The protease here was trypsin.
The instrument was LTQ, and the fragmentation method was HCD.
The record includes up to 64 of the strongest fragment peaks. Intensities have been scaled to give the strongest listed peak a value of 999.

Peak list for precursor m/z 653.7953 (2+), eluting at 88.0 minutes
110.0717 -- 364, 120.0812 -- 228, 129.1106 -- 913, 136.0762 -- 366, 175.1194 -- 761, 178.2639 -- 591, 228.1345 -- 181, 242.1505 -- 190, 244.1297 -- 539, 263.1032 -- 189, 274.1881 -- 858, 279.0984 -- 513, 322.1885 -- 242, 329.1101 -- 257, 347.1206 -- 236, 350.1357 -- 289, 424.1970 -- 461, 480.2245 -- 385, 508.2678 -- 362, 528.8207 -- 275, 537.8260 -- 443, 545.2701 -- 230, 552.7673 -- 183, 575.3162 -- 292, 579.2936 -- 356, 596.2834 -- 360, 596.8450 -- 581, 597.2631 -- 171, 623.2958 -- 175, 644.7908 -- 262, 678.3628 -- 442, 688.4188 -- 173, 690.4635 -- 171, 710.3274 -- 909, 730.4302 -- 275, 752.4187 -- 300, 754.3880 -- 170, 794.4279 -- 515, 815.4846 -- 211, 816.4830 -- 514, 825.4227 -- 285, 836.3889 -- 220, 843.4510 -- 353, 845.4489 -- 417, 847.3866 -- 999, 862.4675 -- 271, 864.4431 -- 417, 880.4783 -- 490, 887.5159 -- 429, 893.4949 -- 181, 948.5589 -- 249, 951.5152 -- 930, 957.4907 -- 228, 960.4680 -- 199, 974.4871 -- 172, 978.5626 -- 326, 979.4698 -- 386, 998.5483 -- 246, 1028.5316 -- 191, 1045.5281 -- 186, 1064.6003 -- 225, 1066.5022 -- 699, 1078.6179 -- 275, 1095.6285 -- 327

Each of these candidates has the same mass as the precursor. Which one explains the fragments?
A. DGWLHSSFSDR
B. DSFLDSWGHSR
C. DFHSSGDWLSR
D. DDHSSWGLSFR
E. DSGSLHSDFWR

The answer is E. Count of matched b and y ions: 2 for A, 4 for B, 3 for C, 3 for D and 11 for E.

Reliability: confident
Peak annotations:
y6: 847.3866
y5: 710.3274
y1: 175.1194
y6^2: 424.1970
imm(H): 110.0717
y3: 508.2678
y10^2: 596.2834
internal SDF: 350.1357
precursor-H2O^2: 644.7908
b4-H2O: 329.1101
b4: 347.1206
imm(F): 120.0812
y7: 960.4680
y9^2: 552.7673
y4: 623.2958
b6: 597.2631